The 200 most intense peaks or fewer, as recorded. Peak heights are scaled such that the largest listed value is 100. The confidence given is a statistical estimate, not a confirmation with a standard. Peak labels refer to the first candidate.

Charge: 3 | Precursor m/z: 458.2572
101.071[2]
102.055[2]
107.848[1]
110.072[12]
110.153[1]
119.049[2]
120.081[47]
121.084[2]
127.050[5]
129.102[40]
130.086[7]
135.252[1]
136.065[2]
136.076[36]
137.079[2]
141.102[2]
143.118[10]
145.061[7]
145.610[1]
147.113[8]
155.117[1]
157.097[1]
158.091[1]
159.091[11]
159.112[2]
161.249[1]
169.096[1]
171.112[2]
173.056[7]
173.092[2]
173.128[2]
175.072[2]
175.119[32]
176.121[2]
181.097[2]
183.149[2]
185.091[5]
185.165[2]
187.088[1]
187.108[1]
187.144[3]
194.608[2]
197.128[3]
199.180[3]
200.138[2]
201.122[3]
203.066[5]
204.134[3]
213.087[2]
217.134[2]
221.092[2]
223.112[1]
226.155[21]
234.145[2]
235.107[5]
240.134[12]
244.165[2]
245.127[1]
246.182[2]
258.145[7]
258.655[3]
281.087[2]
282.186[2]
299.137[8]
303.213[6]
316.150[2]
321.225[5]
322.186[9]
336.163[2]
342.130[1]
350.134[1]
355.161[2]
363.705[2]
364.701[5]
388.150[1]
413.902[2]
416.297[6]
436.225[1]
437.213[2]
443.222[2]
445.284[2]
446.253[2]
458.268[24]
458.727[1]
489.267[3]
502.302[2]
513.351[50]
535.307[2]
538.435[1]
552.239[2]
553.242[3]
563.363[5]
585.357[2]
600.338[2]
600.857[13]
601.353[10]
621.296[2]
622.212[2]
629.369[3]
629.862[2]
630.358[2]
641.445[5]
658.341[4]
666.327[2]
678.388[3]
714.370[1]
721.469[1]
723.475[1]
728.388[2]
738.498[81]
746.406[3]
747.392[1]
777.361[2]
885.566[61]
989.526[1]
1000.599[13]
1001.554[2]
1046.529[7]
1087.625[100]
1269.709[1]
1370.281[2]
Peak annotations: 175.119 is y1, 303.213 is y2, 416.297 is y3, 513.351 is y4, 641.445 is y5, 321.225 is y5^2+, 738.498 is y6, 885.566 is y7, 1000.599 is y8, 1087.625 is y9, 600.857 is y10^2+, 629.369 is y11^2+, 173.056 is b2, 158.091 is y1-NH3, 200.138 is y3-NH3^2+, 721.469 is y6-NH3, 535.307 is y9-H2O^2+, 355.161 is b4-H2O, 145.061 is a2, 258.145 is a3, 143.118 is int GL-CO, 171.112 is int GL, 173.128 is int LS-CO, 175.072 is int SD-CO, 201.122 is int LS, 203.066 is int SD, 217.134 is int FP-CO, 226.155 is int PK, 245.127 is int FP, 316.150 is int LSD, 350.134 is int SDF, 120.081 is immonium F, 121.084 is immonium F isotope, 176.121 is y1 isotope, 601.353 is y10^2+ isotope
Sequence: DGLSDFPKPLKR
Confidence: 99%
Modifications: none; Formula: C62H101N17O18; Theoretical neutral mass: 1371.7510 Da; Error: -0.9 ppm; Intensity explained: 61%; Source protein: Transport protein USO1 (SMACR_09359, A0A8S8ZFR5); Position in protein: 743-754; Organism: Sordaria macrospora

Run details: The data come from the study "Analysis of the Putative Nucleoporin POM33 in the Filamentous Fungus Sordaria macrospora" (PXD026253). This one is from Sordaria macrospora. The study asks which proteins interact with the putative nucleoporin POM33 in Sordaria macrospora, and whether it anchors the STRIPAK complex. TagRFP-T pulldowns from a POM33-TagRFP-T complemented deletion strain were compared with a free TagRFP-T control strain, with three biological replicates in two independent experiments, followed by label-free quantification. Recorded for this sample: material: mycelium; medium: biomalt maize medium (BMM), liquid; time: 3 days growth; extract: anti-TagRFP-T pulldown, in-gel tryptic digest. The proteins had been digested by trypsin. The mass spectrometer was Q Exactive HF. Note that fragments of known charge are reported as if singly charged.